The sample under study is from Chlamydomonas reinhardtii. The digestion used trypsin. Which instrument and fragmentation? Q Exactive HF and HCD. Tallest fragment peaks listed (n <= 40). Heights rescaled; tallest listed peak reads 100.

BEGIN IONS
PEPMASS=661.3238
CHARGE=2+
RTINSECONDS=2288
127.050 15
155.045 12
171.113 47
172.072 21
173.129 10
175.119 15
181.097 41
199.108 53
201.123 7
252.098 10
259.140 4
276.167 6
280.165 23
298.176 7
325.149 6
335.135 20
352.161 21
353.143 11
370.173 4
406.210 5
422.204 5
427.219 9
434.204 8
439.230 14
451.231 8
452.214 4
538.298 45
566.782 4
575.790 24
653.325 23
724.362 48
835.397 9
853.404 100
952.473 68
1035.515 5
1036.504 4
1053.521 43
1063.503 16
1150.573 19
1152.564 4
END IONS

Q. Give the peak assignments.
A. y1 175.119; y2 276.167; y3 439.230; y4 538.298; y5 653.325; y6 724.362; y7 853.404; y8 952.473; y9 1053.521; y10 1150.573; y10²⁺ 575.790; b2 172.072; b4 370.173; y2-NH3 259.140; y3-NH3 422.204; y7-H2O 835.397; y9-H2O 1035.515; y10-H2O²⁺ 566.782; b2-NH3 155.045; b3-NH3 252.098; b4-H2O 352.161; b4-NH3 353.143; b5-H2O 451.231; b5-NH3 452.214; int. PT-CO 171.113; int. TV-CO 173.129; int. PT-H2O 181.097; int. PT 199.108; int. TV 201.123; int. PTV-H2O 280.165; int. PTV 298.176; int. PTVE 427.219

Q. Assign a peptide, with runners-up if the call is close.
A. GNPTVEADVYTR - 99%

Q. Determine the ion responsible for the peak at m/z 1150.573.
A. m/z 1150.573: y10, the last 10 residues (PTVEADVYTR), charge 1+.